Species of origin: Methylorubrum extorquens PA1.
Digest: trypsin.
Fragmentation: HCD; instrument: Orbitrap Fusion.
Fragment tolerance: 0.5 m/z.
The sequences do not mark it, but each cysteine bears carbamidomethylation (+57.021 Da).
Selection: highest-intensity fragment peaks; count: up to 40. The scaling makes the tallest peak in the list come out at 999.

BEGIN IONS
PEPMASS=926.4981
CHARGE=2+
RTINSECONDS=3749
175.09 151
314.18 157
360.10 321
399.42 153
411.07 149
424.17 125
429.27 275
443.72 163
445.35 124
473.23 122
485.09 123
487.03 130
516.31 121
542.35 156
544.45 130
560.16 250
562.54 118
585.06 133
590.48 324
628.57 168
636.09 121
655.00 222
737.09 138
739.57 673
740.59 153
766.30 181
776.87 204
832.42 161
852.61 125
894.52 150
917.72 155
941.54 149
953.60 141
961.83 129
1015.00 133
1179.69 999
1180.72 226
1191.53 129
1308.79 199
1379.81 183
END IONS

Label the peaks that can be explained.
175.09 = y1; 360.10 = b3; 445.35 = a4; 473.23 = b4; 516.31 = a5; 544.45 = b5; 590.48 = y10++; 655.00 = y11++; 739.57 = y6; 740.59 = y6 iso1; 852.61 = y7; 917.72 = precursor-H2O++; 953.60 = y8; 1179.69 = y10; 1180.72 = y10 iso1; 1308.79 = y11; 1379.81 = y12

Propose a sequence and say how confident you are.
#1 LMDLAEPETLPPKIER (99%)

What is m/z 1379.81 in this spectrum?
m/z 1379.81 is assigned as y12, that is, the last 12 residues (AEPETLPPKIER), charge 1+.